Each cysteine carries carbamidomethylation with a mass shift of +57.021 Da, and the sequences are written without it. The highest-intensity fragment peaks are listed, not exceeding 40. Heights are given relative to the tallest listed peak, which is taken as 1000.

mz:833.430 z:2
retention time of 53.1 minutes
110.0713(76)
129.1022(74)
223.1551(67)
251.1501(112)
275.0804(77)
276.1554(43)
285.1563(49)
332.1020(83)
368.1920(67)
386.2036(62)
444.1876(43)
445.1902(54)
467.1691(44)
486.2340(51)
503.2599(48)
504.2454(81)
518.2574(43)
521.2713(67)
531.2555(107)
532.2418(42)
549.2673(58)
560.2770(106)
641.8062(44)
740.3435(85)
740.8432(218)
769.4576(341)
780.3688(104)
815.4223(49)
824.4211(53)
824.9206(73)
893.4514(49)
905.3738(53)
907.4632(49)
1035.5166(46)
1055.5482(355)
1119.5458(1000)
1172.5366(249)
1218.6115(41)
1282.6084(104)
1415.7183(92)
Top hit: HLGDGQSIVQIENQK (strong)
Chemical formula: C70H116N22O25 | Monoisotopic mass: 1664.8482 Da | Bonds covered: 4 of 14 | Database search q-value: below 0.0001 | Neutral mass: 1664.845 Da
Identified fragments:
518.2574	y4
1415.7183	y13
251.1501	b2
907.4632	b9
1035.5166	b10
129.1022	y1-H2O
223.1551	a2
824.4211	p-H2O++
824.9206	p-NH3++
110.0713	H immonium
Apparently also in the isolation window: LGNTYPEITQM(ox)QTR (2+), giving b3 285.1563, b4 386.2036, b5 549.2673, y6 780.3688, y7 893.4514, y9 1119.5458, y10 1282.6084

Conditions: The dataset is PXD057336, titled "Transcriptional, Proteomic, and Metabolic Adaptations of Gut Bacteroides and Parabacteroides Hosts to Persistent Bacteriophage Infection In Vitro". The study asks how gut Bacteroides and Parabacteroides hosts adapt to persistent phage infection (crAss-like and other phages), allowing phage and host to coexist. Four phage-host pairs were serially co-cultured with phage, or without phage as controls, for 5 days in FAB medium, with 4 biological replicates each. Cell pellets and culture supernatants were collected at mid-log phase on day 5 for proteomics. Proteins were proteolysed with trypsin. Setup: Orbitrap Exploris 480, HCD.